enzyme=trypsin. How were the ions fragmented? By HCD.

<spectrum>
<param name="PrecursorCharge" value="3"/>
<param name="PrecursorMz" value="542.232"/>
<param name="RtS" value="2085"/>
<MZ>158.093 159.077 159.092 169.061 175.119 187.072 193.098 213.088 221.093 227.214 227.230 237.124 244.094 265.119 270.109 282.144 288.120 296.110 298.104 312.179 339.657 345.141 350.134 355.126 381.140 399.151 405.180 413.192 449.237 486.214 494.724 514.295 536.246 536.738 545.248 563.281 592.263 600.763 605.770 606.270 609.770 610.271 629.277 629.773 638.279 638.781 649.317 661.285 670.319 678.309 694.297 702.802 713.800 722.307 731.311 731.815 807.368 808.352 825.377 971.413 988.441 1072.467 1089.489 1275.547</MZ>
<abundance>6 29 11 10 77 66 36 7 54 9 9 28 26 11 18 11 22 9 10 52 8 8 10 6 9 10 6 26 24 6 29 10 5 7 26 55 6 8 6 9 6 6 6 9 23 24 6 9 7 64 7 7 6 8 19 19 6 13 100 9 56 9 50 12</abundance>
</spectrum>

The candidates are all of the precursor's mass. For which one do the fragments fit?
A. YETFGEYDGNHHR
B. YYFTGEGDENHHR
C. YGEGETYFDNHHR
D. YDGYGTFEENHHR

Option C. Number of matched b and y ions: 6 for A, 6 for B, 20 for C and 6 for D.

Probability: 0.99
Fragment annotation: y1-NH3 (158.093), internal GE-CO (159.077), internal GE-H2O (169.061), y1 (175.119), internal GE (187.072), a2 (193.098), b2 (221.093), internal TY-CO (237.124), internal GEG (244.094), internal TY (265.119), internal GET-H2O (270.109), y4(2+) (282.144), internal GET (288.120), y2 (312.179), y5(2+) (339.657), b3 (350.134), y6(2+) (413.192), y3 (449.237), y7-NH3(2+) (486.214), y7(2+) (494.724), y8-H2O(2+) (536.246), y8-NH3(2+) (536.738), y8(2+) (545.248), y4 (563.281), y9-H2O(2+) (600.763), y9(2+) (609.770), y9(2+) isotope (610.271), y10-H2O(2+) (629.277), y10-NH3(2+) (629.773), y10(2+) (638.279), y10(2+) isotope (638.781), y5-NH3 (661.285), y5 (678.309), y11(2+) (702.802), y12-H2O(2+) (722.307), y12(2+) (731.311), y12(2+) isotope (731.815), y6-H2O (807.368), y6-NH3 (808.352), y6 (825.377), y7-NH3 (971.413), y7 (988.441), y8-NH3 (1072.467), y8 (1089.489), y10 (1275.547)